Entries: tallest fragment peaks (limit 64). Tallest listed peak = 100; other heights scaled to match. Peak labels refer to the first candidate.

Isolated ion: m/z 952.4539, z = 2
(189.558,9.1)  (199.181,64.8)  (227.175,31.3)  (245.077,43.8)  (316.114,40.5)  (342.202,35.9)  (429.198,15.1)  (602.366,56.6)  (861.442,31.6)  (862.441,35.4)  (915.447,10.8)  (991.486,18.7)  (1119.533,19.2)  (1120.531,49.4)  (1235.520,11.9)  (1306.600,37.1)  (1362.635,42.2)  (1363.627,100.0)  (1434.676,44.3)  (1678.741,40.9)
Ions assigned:
602.366,y5
861.442,y8 +GSD
1119.533,y10 +EE
1362.635,y12 +GW
227.175,b2 +LL
342.202,b3 +D
199.181,a2
316.114,int(DEA)
429.198,int(LDEA)
Top candidate: LLDEAGWEEGSDGIREK
Confidence: 90%
Other candidates: none
Molecular formula: C81H126N22O31 | Theoretical neutral mass: 1902.8959 Da | Residues the ladder does not order: E4-A5, G6-W7, G10-D12, G13-K17

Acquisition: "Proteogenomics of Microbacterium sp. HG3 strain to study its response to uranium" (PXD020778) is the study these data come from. The material is from Microbacterium sp. Proteins were subjected to digestion with trypsin. Source instrument: Q Exactive HF.